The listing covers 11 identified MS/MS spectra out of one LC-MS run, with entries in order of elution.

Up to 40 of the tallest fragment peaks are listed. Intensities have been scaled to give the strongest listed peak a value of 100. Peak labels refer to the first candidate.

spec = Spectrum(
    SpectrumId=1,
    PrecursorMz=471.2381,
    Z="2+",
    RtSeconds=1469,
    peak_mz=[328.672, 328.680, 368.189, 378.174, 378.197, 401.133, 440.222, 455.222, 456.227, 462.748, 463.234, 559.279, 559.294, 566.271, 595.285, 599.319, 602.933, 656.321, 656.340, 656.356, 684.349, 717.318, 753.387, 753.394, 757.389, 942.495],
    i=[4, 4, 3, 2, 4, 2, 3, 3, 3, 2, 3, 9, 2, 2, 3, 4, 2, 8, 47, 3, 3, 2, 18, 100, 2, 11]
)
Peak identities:
328.672 y6++
368.189 y7-H2O++
455.222 y4-NH3
559.279 y5
656.340 y6
753.387 y7
Rank 1: TSPPSPAER (prob. 90%)
Molecular formula: C39H64N12O15 | Cleavages seen: 3 of 8 | Order taken from the database: T1-S2, S5-R9

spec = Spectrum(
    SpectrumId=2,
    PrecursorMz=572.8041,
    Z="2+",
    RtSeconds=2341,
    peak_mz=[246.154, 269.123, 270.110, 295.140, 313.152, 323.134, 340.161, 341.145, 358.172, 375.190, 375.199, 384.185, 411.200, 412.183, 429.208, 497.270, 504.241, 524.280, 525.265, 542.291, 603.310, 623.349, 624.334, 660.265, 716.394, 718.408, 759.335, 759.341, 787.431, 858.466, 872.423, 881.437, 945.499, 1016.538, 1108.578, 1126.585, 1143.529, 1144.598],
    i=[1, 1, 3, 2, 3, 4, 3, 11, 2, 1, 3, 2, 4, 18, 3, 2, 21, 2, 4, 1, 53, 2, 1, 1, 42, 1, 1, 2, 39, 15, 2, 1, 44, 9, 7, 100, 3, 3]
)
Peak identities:
246.154 y2
269.123 b3-H2O
270.110 b3-NH3
340.161 b4-H2O
341.145 b4-NH3
358.172 b4
375.199 y3
411.200 b5-H2O
412.183 b5-NH3
429.208 b5
504.241 y4
524.280 b6-H2O
525.265 b6-NH3
542.291 b6
603.310 y5
623.349 b7-H2O
624.334 b7-NH3
716.394 y6
787.431 y7
858.466 y8
881.437 b9-H2O
945.499 y9
1016.538 y10
1144.598 p
Rank 1: QASAAIVEEAR (prob. 99%)
Molecular formula: C47H81N15O18 | Cleavages seen: 9 of 10 | Order taken from the database: A10-R11

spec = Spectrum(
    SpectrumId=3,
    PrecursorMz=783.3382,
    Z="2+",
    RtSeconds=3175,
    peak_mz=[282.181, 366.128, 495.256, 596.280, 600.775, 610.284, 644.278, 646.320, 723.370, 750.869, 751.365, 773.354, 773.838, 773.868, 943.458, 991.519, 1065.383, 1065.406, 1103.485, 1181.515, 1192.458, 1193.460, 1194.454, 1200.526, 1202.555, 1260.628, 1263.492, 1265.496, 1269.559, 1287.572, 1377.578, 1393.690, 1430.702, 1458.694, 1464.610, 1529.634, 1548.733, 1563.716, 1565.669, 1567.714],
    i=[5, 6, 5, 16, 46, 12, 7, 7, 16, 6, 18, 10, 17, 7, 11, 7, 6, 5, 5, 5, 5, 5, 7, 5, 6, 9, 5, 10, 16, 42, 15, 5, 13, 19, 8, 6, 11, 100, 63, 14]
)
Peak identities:
366.128 b3
495.256 y4
600.775 y10++
610.284 y5
644.278 y11++
723.370 y6
943.458 y8
1103.485 y9
1200.526 y10
1269.559 y11-H2O
1287.572 y11
1565.669 p
Rank 1: YDSPC(cam)GYLDYQGK (prob. 99%)
Molecular formula: C69H96N16O24S | Cleavages seen: 7 of 12 | Order taken from the database: Y1-D2, G6-Y7, Y10-K13

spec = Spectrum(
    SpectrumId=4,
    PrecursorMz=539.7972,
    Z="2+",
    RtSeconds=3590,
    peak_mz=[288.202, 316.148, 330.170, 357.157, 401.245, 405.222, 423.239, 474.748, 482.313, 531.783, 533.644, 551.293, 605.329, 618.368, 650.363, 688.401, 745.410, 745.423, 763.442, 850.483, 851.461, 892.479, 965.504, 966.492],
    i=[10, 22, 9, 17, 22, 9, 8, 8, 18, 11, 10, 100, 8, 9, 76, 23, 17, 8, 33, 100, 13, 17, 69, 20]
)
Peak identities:
316.148 b3
405.222 y3-H2O
423.239 y3
474.748 y8-NH3++
551.293 y4
650.363 y5
745.423 y6-H2O
763.442 y6
850.483 y7
965.504 y8
Rank 1: LDSLVQTFR (prob. 99%)
Molecular formula: C48H79N13O15 | Cleavages seen: 6 of 8 | Order taken from the database: T7-R9

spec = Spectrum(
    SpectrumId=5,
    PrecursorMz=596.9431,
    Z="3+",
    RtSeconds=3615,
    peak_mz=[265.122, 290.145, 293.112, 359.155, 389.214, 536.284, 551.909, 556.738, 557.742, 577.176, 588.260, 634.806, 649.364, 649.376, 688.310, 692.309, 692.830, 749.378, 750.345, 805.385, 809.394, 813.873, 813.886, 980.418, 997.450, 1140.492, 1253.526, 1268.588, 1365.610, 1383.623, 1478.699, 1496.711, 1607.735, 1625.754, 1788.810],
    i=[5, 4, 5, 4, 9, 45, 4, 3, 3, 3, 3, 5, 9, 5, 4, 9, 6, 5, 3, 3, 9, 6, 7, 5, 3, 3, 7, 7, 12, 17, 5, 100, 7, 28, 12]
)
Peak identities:
265.122 a2
290.145 y2
293.112 b2
359.155 internal DKD
389.214 y3
536.284 y4
634.806 y10++
649.364 y5
692.309 y11++
750.345 b12++
809.394 y6
980.418 b8
1140.492 y9
1253.526 b10
1268.588 y10
1365.610 y11-H2O
1383.623 y11
1478.699 y12-H2O
1496.711 y12
1607.735 y13-H2O
1625.754 y13
1788.810 p
Rank 1: YEIDKDTDC(cam)LFVDR (prob. 99%)
Molecular formula: C77H117N19O28S | Cleavages seen: 10 of 13 | Order taken from the database: D6-D8, D13-R14

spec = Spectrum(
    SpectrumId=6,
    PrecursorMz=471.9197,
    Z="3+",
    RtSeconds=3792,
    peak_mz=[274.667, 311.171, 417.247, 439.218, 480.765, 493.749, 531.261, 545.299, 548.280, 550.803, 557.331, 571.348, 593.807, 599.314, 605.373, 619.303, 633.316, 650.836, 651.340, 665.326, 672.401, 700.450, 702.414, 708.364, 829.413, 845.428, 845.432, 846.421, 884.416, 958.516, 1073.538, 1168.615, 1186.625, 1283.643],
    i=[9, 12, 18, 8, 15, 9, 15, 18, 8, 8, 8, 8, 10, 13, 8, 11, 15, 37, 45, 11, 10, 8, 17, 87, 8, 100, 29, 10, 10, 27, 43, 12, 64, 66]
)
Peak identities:
417.247 y3
439.218 b4-NH3
545.299 y4
593.807 y9++
650.836 y10++
651.340 y10++ isotope
708.364 y5
845.428 y6
958.516 y7
1073.538 y8
1168.615 y9-H2O
1186.625 y9
1283.643 y10-NH3
Rank 1: LNLDLHYQIER (prob. 99%)
Molecular formula: C63H100N18O19 | Cleavages seen: 8 of 10 | Order taken from the database: I9-R11

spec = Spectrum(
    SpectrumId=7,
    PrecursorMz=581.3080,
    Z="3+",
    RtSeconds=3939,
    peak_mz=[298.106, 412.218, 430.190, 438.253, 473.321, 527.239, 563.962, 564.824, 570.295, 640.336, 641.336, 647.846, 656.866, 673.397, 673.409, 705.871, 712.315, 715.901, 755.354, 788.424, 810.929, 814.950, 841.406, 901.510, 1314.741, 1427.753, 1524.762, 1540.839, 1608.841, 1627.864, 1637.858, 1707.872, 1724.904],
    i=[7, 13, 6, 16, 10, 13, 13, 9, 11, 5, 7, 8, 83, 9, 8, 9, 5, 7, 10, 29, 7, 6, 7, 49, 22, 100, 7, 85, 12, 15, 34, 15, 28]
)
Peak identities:
412.218 internal PSNI
430.190 b4
473.321 y4
527.239 b5
564.824 y10++
656.866 y12++
673.397 y6
705.871 y13-NH3++
788.424 y7
841.406 b8
901.510 y8
1427.753 y13
1540.839 y14
1627.864 y15
Rank 1: NSLDPSNILDAEGIRK (prob. 99%)
Molecular formula: C73H124N22O27 | Cleavages seen: 10 of 15 | Order taken from the database: N7-I8, A11-E12, G13-K16

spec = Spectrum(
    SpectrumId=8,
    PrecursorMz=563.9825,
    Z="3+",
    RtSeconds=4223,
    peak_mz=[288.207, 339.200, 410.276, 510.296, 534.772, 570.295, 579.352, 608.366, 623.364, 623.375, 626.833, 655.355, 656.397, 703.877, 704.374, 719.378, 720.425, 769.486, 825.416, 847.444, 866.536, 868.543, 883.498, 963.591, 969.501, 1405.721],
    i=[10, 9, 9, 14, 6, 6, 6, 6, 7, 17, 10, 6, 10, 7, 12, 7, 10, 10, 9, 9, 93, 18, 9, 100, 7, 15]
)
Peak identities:
288.207 y2
534.772 y10++
570.295 y11++
626.833 y12++
655.355 y13++
703.877 y14++
704.374 y14++ isotope
825.416 y7
Rank 1: VAIPGLAVSGHGDIDLR (prob. 90%)
Molecular formula: C74H124N22O23 | Cleavages seen: 7 of 16 | Order taken from the database: V1-I3, V8-G10, H11-D15, L16-R17

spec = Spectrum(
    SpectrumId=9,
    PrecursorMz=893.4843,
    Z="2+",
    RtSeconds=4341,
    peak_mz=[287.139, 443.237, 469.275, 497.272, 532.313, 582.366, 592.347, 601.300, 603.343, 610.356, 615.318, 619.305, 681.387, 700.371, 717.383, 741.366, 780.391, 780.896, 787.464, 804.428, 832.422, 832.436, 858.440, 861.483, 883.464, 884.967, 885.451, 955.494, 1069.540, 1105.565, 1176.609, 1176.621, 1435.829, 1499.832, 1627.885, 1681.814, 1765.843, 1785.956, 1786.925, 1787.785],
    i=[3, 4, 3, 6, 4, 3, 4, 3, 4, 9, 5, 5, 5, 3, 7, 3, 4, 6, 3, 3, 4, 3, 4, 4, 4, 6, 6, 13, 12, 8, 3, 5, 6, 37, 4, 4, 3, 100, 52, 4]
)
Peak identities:
287.139 b4
469.275 a6
497.272 b6
532.313 y6
592.347 b7-H2O
603.343 y7
610.356 b7
681.387 b8
787.464 y9
861.483 p-CH4SO++
884.967 p-NH3++
1105.565 y12
1176.609 y13
1435.829 y16-CH4SO
1499.832 y16
1627.885 y18
1785.956 p
Rank 1: GTGAPLIAGNM(ox)ALAGLASGK (prob. 90%)
Molecular formula: C76H132N22O25S | Cleavages seen: 8 of 19 | Order taken from the database: G1-T2, G3-A4, P5-L6, G9-M11, A12-L13, G15-K20

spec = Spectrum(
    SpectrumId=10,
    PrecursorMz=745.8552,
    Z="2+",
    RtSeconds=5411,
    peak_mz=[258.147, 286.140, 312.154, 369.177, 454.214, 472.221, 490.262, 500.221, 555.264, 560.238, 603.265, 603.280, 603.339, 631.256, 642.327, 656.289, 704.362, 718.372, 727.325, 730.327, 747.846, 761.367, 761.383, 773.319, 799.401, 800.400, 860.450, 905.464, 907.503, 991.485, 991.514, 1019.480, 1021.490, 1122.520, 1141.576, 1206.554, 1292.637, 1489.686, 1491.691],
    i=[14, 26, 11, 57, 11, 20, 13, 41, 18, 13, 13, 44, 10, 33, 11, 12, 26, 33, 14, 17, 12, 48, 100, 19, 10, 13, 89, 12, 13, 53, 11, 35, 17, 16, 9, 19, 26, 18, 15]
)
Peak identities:
258.147 a3
286.140 b3
454.214 b4-H2O
472.221 b4
490.262 y4
603.280 y9++
603.339 y5
718.372 y6
773.319 b6
1019.480 y8
Rank 1: DGLWDWDLVTDR (prob. 90%)
Molecular formula: C67H95N17O22 | Cleavages seen: 5 of 11 | Order taken from the database: D1-L3, D5-W6, V9-R12

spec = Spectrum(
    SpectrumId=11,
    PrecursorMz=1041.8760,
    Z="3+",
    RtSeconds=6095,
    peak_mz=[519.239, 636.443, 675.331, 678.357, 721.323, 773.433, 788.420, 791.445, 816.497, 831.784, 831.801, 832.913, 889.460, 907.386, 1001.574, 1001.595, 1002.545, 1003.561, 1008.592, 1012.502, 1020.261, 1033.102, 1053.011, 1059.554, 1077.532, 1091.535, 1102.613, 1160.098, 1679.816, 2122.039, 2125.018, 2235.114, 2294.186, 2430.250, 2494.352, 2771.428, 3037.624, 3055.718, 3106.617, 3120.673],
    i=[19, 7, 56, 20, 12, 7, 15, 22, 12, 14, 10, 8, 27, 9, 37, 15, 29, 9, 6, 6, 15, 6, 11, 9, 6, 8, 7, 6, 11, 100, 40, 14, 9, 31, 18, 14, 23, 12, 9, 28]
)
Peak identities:
519.239 y4
675.331 y6
678.357 b7
721.323 internal PPYTFD
773.433 b8-H2O
788.420 y7
791.445 b8
832.913 y15++
889.460 y8
1001.574 b10
1002.545 y9
1053.011 y19-H2O++
2122.039 b20
2235.114 b21
Rank 1: GQPAPLNLPIPPYTFDADDVITIGVDQEK (prob. 90%)
Molecular formula: C142H219N33O46 | Cleavages seen: 9 of 28 | Order taken from the database: G1-N7, P9-I10, P11-T14, F15-V20, G24-V25, D26-K29

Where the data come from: Protease: trypsin. What were the spectra measured on? timsTOF HT.